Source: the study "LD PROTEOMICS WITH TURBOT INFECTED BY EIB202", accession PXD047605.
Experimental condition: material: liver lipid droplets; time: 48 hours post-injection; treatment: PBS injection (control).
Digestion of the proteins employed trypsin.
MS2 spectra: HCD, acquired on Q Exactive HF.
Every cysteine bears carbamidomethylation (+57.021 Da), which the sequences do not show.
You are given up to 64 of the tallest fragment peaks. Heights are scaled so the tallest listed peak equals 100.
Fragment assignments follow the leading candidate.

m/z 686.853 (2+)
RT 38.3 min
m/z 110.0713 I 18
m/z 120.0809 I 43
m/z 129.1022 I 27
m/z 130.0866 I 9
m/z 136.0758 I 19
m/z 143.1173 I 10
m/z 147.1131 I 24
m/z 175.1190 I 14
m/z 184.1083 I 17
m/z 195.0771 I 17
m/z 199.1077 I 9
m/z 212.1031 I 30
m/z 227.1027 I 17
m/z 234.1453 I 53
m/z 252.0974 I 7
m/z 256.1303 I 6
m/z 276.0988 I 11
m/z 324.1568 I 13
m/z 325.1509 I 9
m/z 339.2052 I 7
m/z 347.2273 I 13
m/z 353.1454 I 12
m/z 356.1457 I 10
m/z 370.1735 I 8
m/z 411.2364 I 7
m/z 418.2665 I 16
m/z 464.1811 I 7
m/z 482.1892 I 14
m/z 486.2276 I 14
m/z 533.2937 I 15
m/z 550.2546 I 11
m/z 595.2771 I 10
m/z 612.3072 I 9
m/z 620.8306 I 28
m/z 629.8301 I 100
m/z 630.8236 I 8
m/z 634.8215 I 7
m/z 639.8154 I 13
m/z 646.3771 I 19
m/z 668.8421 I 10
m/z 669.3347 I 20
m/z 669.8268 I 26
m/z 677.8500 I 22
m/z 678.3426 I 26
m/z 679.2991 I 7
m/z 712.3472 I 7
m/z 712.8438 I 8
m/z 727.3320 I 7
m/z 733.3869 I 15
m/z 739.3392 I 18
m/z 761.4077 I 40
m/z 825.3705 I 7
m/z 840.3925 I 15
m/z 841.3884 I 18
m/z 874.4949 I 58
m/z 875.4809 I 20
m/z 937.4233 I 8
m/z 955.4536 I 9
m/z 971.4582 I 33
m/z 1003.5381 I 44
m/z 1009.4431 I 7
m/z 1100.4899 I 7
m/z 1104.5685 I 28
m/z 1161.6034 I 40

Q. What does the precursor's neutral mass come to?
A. Result 1371.691 Da; calc: (m/z − 1.00728) × 2.

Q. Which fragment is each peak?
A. y1 at 147.1131; y2 at 234.1453; y3 at 347.2273; y4 at 418.2665; y5 at 533.2937; y6 at 646.3771; y7 at 761.4077; y8 at 874.4949; y9 at 1003.5381; y10 at 1104.5685; y11 at 1161.6034; y12²⁺ at 629.8301; b2 at 212.1031; b4 at 370.1735; b6 at 612.3072; b7 at 727.3320; y1-H2O at 129.1022; y1-NH3 at 130.0866; y12-H2O²⁺ at 620.8306; b2-NH3 at 195.0771; b3-NH3 at 252.0974; b4-NH3 at 353.1454; b5-NH3 at 482.1892; b6-NH3 at 595.2771; b9-H2O at 937.4233; b10-NH3 at 1009.4431; a2 at 184.1083; p-H2O²⁺ at 677.8500; p-NH3²⁺ at 678.3426; internal-PGT at 256.1303

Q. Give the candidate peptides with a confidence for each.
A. NPGTELDLDAISK
Estimated probability: 0.99

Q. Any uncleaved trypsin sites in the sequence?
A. No site was missed.

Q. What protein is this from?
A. Deoxyribose-phosphate aldolase (SMAX5B_004403, A0A2U9BB25), residues 5 to 17.